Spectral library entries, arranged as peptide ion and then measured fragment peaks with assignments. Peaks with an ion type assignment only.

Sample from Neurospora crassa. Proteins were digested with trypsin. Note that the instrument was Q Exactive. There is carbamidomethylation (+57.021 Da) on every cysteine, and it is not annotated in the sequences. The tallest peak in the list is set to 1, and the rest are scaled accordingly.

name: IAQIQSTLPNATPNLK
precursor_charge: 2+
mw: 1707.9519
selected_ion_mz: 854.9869
masses: [101.07, 129.10, 147.11, 157.13, 185.13, 199.11, 200.10, 212.10, 214.16, 242.15, 260.20, 283.14, 285.19, 313.19, 325.19, 329.18, 370.21, 374.24, 384.19, 398.28, 426.27, 441.24, 454.27, 471.29, 554.33, 572.34, 643.38, 836.46, 837.45, 967.55, 1155.64, 1266.67]
heights: [0.64, 0.14, 0.05, 0.15, 0.31, 0.06, 0.23, 0.31, 0.15, 0.17, 0.07, 0.06, 0.08, 0.86, 0.19, 0.03, 0.03, 0.05, 0.10, 0.03, 0.14, 0.07, 0.10, 1.00, 0.09, 0.15, 0.07, 0.06, 0.10, 0.09, 0.12, 0.08]
ann: ["Imm-Q", "y1-H2O", "y1", "a2", "b2", "int. TP", "int. AQ", "int. PN", "int. QI-CO", "int. QI", "y2", "int. PNA", "a3", "b3", "int. LPN", "int. IQS", "int. QIQ", "y3", "int. PNAT", "a4", "b4", "int. AQIQ", "y4-NH3", "y4", "b5", "y5", "y6", "y8-H2O", "y8-NH3", "y9", "y11", "y12-NH3"]
Assignment confidence: 0.99

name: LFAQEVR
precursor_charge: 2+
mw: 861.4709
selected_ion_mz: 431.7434
masses: [101.07, 102.06, 112.09, 120.08, 158.09, 175.12, 233.16, 261.16, 274.19, 403.23, 531.29, 602.33, 749.40]
heights: [0.06, 0.08, 0.07, 1.00, 0.19, 0.85, 0.29, 0.05, 0.18, 0.07, 0.11, 0.51, 0.18]
ann: ["Imm-Q", "Imm-E", "Imm-R-NH3", "Imm-F", "y1-NH3", "y1", "a2", "b2", "y2", "y3", "y4", "y5", "y6"]
Assignment confidence: 0.99